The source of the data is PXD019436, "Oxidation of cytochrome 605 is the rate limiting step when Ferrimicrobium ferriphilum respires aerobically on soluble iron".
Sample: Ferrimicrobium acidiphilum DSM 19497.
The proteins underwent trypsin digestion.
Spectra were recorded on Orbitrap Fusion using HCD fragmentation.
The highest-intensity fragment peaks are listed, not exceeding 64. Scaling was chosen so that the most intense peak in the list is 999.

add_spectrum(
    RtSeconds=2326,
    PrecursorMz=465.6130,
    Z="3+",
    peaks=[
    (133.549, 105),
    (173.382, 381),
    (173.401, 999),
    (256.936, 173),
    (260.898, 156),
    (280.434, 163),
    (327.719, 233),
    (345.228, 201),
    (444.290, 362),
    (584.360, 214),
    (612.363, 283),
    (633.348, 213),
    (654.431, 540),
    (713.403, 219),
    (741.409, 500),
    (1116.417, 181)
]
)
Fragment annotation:
345.228,y3
444.290,y4
654.431,y6
327.719,y6^2
612.363,b5
741.409,b6
ID: RWLGVEPLVLGR 0.90
Formula: C65H107N19O15
Calculated mass: 1393.8194 Da
Intensity explained: 43%
Bond coverage: 4 of 11
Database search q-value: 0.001
Source protein: Type III pantothenate kinase (coaX, A0A0D8FUN5)
Position in protein: 93-104
Protein's organism: Ferrimicrobium acidiphilum
Stretches of unproven order: R1-V5, P7-L8, L10-R12